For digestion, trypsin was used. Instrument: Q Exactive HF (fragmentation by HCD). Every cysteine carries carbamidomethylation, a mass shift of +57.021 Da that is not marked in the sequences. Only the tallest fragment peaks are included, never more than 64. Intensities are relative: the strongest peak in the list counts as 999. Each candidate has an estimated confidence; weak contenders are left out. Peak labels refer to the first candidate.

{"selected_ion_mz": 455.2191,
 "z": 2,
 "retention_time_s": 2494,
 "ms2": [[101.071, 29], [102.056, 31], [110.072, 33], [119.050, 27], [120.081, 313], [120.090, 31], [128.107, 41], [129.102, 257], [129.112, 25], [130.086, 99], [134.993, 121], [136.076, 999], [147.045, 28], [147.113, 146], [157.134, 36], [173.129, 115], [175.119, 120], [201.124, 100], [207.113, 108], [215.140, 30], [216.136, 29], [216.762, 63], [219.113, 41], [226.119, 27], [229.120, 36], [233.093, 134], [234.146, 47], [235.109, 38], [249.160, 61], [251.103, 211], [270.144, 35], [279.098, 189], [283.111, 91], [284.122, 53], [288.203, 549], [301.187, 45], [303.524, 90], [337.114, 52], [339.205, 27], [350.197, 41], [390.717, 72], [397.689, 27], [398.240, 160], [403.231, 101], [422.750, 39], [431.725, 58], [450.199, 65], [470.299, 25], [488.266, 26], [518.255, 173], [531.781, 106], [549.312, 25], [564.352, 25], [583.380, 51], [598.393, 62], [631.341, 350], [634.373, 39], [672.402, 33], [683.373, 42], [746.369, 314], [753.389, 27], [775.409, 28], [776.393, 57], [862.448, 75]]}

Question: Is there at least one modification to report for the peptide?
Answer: None to report.

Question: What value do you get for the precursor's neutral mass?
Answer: 908.424 Da, found by subtracting 1.00728 from the m/z and multiplying the difference by 2.

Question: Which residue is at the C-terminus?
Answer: Residue: arginine (R).

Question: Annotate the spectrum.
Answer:
  175.12 y1
  288.20 y2
  403.23 y3
  518.26 y4
  631.34 y5
  746.37 y6
  279.10 b2
  251.10 a2
  201.12 internal DI-CO
  229.12 internal DI
  129.11 imm R
  136.08 imm Y

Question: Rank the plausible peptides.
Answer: YDIDDIR - 99%

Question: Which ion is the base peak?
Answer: What appears at m/z 136.076 is imm Y, namely the immonium ion of tyrosine.

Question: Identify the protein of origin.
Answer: Phenylalanine--tRNA ligase alpha subunit (pheS, A0ABT6TCX2, Cohnella hashimotonis), residues 322 to 328.

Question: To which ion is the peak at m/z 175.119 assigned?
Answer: m/z 175.119: y1, the last residue (R), charge 1+.